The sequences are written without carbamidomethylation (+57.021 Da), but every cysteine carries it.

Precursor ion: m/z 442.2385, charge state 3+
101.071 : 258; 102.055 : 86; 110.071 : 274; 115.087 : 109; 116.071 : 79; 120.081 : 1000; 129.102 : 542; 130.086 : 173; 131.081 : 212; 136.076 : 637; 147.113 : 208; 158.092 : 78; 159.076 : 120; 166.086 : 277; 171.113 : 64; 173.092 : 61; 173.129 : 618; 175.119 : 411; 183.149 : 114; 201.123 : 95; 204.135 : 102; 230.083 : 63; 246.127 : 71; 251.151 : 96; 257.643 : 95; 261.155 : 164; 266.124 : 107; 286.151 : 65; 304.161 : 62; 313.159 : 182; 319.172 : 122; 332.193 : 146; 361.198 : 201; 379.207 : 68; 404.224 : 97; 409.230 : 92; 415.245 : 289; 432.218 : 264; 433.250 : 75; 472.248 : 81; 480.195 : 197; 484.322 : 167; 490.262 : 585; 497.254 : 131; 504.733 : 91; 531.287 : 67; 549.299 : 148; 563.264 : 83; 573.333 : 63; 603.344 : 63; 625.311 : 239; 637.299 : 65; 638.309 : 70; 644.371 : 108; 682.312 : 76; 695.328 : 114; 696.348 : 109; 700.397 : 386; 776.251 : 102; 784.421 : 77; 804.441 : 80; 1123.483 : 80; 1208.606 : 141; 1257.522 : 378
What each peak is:
mz,ion
147.113,y1
204.135,y2
261.155,y3
131.081,y3^2+
332.193,y4
490.262,y6
603.344,y7
700.397,y8
497.254,b4
625.311,b5
313.159,b5^2+
129.102,y1-18
130.086,y1-17
472.248,y6-18
531.287,y11-17^2+
1208.606,y12-17
379.207,internal IHQ
101.071,immonium Q
110.071,immonium H
Potential peptides:
1. VM(ox)IHQPLGTAGGK	near certain, 99%
Calculated monoisotopic mass: 1323.6969 Da | Mass error: -2.4 ppm | Backbone bonds with an ion: 8 of 12 | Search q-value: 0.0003

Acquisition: Material from Arabidopsis thaliana was analysed. Sample details: material: seedlings; time: 14 days; extract: anti-GFP co-immunoprecipitate. Protein cleavage by trypsin. Acquisition was done on Q Exactive. Charge deconvolution was applied to those fragments whose charge was readable.